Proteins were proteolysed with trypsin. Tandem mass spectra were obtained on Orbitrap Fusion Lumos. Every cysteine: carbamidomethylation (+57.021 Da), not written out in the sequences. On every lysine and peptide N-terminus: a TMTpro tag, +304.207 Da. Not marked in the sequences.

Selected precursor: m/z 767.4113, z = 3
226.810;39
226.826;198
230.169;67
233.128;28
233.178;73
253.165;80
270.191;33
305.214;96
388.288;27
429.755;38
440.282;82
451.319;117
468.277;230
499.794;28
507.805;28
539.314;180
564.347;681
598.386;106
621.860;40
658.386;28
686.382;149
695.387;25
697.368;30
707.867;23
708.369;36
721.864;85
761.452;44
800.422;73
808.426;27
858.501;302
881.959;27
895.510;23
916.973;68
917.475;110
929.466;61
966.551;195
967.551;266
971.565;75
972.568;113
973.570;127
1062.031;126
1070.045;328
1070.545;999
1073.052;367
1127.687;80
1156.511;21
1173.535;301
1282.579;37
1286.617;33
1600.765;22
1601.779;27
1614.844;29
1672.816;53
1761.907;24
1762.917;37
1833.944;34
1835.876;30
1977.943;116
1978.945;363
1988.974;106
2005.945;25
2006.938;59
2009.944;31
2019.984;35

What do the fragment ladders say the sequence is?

Since the precursor at m/z 767.4113 has charge 3+, its neutral mass is 2299.212 Da.

y series | from C-terminus | start H2O + H+ (19.018):
y1 451.319: +432.301 = K(+304.21)
y2 598.386: +147.067 = F
y3 761.452: +163.066 = Y
y4 858.501: +97.049 = P
y6 1127.687: +269.186 = a mass that would fit L/I + R
y ion 1614.844: +487.157 = a gap, not read here
y ion 1761.907: +147.063 = F
Delta (MH+ - last y): 538.31 = a mass that would fit A + Y, or F + S, or H + P, after taking off the terminal +304.21

b series | from N-terminus | start H+ (1.007):
b1 468.277: +467.270 = Y with the terminal +304.21
b2 539.314: +71.037 = A
b3 686.382: +147.068 = F
b4 800.422: +114.040 = N
b5 929.466: +129.044 = E
b7 1173.535: +244.069 = a mass that would fit D + E, or M(+15.99) + P
b8 1286.617: +113.082 = L/I

From b 1286.617, y 858.501 and the neutral mass: 156.11 = R

That gives YAFNE{244.069}LRPYFK; these steps do not settle the rest. Read L as L or I.

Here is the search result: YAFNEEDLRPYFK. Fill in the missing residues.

244.069 = ED (calculated 244.070)
Calculated mass 2299.213 Da; observed 2299.212 Da.

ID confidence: 0.99
Annotated peaks: 305.214 = tag ion | 429.755 = y4^2 | 440.282 = a1 | 451.319 = y1 | 468.277 = b1 | 507.805 = y5^2 | 539.314 = b2 | 564.347 = y6^2 | 598.386 = y2 | 621.860 = y7^2 | 658.386 = a3 | 686.382 = b3 | 721.864 = b9^2 | 761.452 = y3 | 800.422 = b4 | 858.501 = y4 | 916.973 = y12^2 | 917.475 = y12^2 13C | 929.466 = b5 | 1127.687 = y6 | 1156.511 = b7-NH3 | 1173.535 = b7 | 1286.617 = b8 | 1614.844 = y10 | 1761.907 = y11 | 1762.917 = y11 13C